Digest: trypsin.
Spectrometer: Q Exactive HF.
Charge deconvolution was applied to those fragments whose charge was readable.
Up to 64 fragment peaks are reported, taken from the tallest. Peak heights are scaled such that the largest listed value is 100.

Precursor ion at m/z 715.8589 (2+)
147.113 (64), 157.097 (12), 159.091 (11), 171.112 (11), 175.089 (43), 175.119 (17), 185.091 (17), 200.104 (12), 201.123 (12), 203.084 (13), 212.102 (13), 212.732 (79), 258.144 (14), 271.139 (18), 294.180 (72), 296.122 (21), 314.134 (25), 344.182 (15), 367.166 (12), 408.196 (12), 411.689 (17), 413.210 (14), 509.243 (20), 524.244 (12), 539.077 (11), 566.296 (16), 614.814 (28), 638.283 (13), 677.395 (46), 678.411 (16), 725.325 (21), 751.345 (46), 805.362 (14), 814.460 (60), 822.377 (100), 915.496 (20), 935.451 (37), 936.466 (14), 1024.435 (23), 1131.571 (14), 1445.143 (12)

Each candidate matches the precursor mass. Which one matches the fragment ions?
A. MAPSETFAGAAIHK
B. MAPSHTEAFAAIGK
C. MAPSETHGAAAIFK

C. Counting the matched b and y ions gives 7 for A, 6 for B and 10 for C.

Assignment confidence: very strong
Assigned peaks: 294.180 = y2; 147.113 = y1; 814.460 = y8; 677.395 = y7; 175.089 = a2; 614.814 = y12++; 314.134 = int(PSE); 1024.435 = b11; 296.122 = int(PSE-H2O); 915.496 = y9; 271.139 = int(GAAA); 566.296 = y11++; 1131.571 = y11; 203.084 = b2; 200.104 = int(GAA)